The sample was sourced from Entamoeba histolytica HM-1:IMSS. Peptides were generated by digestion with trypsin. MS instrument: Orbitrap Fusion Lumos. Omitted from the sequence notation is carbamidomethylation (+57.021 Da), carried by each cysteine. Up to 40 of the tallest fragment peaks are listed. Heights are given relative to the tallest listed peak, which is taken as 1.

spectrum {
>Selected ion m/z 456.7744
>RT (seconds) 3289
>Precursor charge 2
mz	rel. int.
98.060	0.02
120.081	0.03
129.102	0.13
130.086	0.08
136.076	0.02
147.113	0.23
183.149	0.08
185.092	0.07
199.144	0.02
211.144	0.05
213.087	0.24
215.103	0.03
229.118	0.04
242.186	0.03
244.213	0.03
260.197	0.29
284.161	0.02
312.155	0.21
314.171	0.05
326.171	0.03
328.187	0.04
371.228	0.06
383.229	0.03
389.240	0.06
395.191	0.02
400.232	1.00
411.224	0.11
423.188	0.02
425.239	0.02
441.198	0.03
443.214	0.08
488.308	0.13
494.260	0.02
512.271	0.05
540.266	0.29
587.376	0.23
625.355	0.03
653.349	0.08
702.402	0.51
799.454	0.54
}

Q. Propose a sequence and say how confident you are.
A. IPDVVEIK, probability 0.99

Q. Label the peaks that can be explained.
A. y7^2+ = 400.232, y7 = 799.454, y6 = 702.402, y2 = 260.197, int. PDVVE = 540.266, int. PD = 213.087, y5 = 587.376, y1 = 147.113, int. PDV = 312.155, y1-H2O = 129.102, y4 = 488.308, int. PDVV = 411.224, b6 = 653.349, int. DVVE = 443.214, y1-NH3 = 130.086, a2 = 183.149, int. PD-CO = 185.092, y3-H2O = 371.228, y3 = 389.240, b2 = 211.144, int. DVV = 314.171, int. VE = 229.118, int. VVE = 328.187, int. DV = 215.103, a6 = 625.355, b3 = 326.171, y2-H2O = 242.186, int. VV = 199.144, b4 = 425.239

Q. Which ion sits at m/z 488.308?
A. Peak at m/z 488.308, assigned y4: the last 4 residues (VEIK), charge 1+.

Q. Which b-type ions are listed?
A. b2, b3, b4 and b6.

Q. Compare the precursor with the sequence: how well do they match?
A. The error is +1.6 ppm, given a calculated m/z of 456.7737.

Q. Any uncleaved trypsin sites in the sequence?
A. No missed sites.